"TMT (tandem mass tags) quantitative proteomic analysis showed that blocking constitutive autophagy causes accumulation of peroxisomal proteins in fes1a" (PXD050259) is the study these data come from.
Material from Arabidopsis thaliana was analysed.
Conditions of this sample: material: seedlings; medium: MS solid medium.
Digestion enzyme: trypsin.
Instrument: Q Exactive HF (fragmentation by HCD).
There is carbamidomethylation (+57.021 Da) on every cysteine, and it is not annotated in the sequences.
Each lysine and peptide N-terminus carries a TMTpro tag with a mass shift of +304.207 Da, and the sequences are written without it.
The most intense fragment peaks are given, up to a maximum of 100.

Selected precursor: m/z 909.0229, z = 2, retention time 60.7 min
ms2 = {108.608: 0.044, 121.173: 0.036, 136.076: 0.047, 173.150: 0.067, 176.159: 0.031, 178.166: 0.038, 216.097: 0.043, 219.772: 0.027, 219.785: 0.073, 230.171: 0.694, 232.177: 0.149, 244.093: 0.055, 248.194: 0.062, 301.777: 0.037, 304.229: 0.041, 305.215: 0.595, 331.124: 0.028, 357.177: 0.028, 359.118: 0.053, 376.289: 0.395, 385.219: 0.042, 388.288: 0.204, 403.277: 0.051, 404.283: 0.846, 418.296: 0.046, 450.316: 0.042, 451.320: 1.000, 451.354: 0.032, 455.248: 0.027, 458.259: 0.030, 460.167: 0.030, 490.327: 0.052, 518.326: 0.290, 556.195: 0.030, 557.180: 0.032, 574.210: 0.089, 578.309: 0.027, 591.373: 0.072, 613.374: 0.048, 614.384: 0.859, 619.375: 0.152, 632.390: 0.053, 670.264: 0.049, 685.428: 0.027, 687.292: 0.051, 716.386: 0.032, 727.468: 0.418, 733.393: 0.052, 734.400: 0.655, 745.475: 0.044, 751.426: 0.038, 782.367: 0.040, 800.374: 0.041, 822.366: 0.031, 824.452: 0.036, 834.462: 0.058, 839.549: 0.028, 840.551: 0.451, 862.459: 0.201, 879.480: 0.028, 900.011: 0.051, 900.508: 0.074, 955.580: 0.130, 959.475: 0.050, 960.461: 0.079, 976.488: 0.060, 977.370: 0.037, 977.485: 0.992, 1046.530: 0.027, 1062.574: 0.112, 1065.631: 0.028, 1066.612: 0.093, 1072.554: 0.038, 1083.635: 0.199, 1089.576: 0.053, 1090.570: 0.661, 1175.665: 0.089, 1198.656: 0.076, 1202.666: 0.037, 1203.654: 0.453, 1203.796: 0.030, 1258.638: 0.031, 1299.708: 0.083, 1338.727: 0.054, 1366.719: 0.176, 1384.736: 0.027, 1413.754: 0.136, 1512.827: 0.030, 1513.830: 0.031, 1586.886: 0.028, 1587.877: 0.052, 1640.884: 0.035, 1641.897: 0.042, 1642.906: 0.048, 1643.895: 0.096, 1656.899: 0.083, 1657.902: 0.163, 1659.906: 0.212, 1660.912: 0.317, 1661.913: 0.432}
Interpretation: VNTDQDLLYK
Estimated probability: 0.99
Mods: only the fixed ones | Elemental formula: C69[13C]14H135N15[15N]4O25 | Calculated monoisotopic mass: 1816.0228 Da | Matched intensity: 69% | Bonds covered: 9 of 9 | Precursor neutral mass: 1816.031 Da
Interpreted peaks:
immonium Y: 136.076
int NT: 216.097
int DQ: 244.093
cleaved tag: 305.215
int NTD: 331.124
int QDL: 357.177
int DQD: 359.118
a1: 376.289
b1: 404.283
y1: 451.320
int TDQD: 460.167
a2: 490.327
b2: 518.326
a3: 591.373
y2: 614.384
b3: 619.375
b4-H2O: 716.386
y3: 727.468
b4: 734.400
a5: 834.462
y4: 840.551
b5: 862.459
precursor-H2O^2+: 900.011
precursor-NH3^2+: 900.508
y5: 955.580
b6-H2O: 959.475
b6-NH3: 960.461
b6: 977.485
a7: 1062.574
y6-H2O: 1065.631
y6-NH3: 1066.612
b7-H2O: 1072.554
y6: 1083.635
b7: 1090.570
a8: 1175.665
y7: 1198.656
b8: 1203.654
y8: 1299.708
a9: 1338.727
b9: 1366.719
y9: 1413.754